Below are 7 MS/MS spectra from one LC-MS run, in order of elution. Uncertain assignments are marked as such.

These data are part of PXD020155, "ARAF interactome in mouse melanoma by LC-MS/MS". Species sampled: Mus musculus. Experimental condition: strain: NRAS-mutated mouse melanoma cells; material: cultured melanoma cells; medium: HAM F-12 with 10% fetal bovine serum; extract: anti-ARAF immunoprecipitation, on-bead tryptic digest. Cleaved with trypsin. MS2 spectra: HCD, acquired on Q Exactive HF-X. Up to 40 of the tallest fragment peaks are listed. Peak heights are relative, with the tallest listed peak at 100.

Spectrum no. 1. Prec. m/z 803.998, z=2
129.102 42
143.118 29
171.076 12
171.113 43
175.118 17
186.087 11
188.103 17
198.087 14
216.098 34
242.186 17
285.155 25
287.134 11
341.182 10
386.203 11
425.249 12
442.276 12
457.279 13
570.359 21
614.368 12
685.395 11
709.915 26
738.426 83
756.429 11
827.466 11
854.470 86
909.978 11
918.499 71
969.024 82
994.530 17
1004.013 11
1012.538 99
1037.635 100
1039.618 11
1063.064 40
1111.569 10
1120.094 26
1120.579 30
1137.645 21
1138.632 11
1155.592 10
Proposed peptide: LKQSLPPGLAVKDLK
Confidence: low
Annotation:
y10	1037.64
b2	242.19
b4	457.28
b5	570.36
y1-H2O	129.10

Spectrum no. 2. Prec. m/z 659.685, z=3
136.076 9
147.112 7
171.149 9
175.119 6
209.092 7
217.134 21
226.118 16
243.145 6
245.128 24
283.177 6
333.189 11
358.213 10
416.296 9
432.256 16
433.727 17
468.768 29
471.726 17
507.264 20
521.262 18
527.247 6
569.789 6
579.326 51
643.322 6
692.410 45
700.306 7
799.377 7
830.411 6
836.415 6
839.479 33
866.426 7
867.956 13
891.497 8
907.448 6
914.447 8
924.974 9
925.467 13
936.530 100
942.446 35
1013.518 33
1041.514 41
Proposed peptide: KNPREEGMVPFIFVGTR
Confidence: high
Formula: C89H141N25O24S
Organism: Mus musculus
Annotation:
y1	175.12
y3	333.19
y4	432.26
y5	579.33
y6	692.41
y7	839.48
y8	936.53
y8 2+	468.77
y15 2+	867.96
y16 2+	924.97
b2	243.15
b8	942.45
b8 2+	471.73
b9	1041.51
b9 2+	521.26
b10 2+	569.79
b11 2+	643.32
b2-NH3	226.12
a8	914.45
a9	1013.52
internal PF-CO	217.13
internal PF	245.13
internal PFI	358.21
internal PREEGM	700.31

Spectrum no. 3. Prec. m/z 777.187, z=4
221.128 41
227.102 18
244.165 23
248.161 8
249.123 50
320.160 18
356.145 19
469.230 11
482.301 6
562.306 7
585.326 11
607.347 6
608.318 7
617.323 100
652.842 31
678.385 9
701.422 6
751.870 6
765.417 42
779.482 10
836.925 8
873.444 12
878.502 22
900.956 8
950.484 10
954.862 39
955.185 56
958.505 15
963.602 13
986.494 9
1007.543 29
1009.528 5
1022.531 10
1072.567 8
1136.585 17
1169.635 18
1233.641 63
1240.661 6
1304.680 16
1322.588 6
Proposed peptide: LLREPGLLAVQGLPEGLAFRRPAEYDPK
Confidence: low
Annotation:
y2	244.17
y15 2+	873.44
y17 2+	958.51
y18 2+	1022.53
b7	779.48
b9	963.60
b9 2+	482.30
b26 3+	954.86
y23-NH3 2+	1240.66
Apparently also in the isolation window: TFAPEEISAM[+15.9949]VLTK, 2+, precursor 776.90. Ions: y2 248.16, b2 249.12, b3 320.16, y5 607.35, y6 678.39, y7 765.42, y8 878.50, y9 1007.54, y10 1136.59, y11 1233.64, y12 1304.68

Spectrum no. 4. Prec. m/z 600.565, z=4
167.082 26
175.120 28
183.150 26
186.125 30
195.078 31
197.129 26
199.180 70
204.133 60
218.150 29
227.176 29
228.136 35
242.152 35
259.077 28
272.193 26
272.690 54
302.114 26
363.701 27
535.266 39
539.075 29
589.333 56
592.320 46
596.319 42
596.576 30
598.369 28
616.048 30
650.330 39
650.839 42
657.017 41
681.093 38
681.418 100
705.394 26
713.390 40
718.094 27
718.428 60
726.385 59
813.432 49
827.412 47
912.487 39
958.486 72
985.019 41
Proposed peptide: [-17.0265]-QM[+15.9949]LGERLFPLIQTM[+15.9949]HSNLAGK
Confidence: fairly high
Formula: C105H171N29O31S2
Organism: Mus musculus
Annotation:
y2	204.13
y6	589.33
y7	726.39
y7 2+	363.70
b2	259.08
b7	827.41
b12 2+	713.39
y2-H2O	186.13
b2-CH4SO	195.08
b6-CH4SO	650.33
internal LAG	242.15

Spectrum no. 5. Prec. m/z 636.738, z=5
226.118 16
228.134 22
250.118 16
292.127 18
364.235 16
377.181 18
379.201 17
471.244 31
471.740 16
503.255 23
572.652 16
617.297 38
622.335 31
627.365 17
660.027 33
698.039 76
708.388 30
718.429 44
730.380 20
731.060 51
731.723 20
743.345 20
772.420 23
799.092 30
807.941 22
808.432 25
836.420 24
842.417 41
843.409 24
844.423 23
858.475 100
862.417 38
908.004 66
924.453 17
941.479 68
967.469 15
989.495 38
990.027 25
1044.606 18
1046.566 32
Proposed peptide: VAGHSLGYGFVNYVTAKDAERAISTLNGLR
Confidence: fairly high
Formula: C141H223N41O43
Organism: Mus musculus
Annotation:
y13 2+	708.39
y14 2+	772.42
y15 2+	807.94
y16 2+	858.48
y16 3+	572.65
y17 2+	908.00
y18 3+	660.03
y19 2+	1046.57
y19 3+	698.04
y20 3+	731.06
y22 3+	799.09
b3	228.13
b7	622.34
b9	842.42
b10	989.50
b24 3+	836.42
b19-NH3 2+	967.47
internal VNY	377.18

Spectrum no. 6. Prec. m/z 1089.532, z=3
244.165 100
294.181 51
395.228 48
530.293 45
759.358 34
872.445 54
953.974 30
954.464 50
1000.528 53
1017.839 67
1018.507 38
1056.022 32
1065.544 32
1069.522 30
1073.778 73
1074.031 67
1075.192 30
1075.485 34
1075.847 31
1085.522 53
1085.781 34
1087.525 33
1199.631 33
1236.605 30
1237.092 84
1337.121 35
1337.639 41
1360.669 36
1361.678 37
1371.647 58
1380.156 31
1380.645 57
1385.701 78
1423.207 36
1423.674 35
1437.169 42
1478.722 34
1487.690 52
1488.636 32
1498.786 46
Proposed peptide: TDTLFVLPSRDDATPVRDEPMDAESITFK
Confidence: low
Annotation:
y2	294.18
y3	395.23
y17 2+	953.97
b12	1360.67
b22 2+	1236.61
b25 2+	1380.16
b19-H2O 2+	1056.02
b25-NH3 2+	1371.65
b27-NH3 2+	1478.72
b12 isotope	1361.68

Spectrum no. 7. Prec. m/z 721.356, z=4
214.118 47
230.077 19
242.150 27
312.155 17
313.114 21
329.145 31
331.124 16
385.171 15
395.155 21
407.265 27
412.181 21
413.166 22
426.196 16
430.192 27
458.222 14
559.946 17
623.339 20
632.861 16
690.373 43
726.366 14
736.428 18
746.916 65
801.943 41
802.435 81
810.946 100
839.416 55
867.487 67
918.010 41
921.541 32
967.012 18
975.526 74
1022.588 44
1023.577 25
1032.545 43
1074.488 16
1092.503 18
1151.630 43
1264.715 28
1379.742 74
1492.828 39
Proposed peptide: EADLSWKDFLPEGEDVHHFLLEQK
Confidence: low
Annotation:
y12 2+	726.37
y14 2+	839.42
y14 3+	559.95
b9	1092.50
b9-H2O	1074.49
Apparently also in the isolation window: VNDTIQIDLETGKITDFIK, 3+, precursor 721.72. Ions: b2 214.12, b3 329.15, y3 407.27, b4 430.19, y5 623.34, y6 736.43, y8 921.54, y9 1022.59, y10 1151.63, y11 1264.72, y12 1379.74, y13 1492.83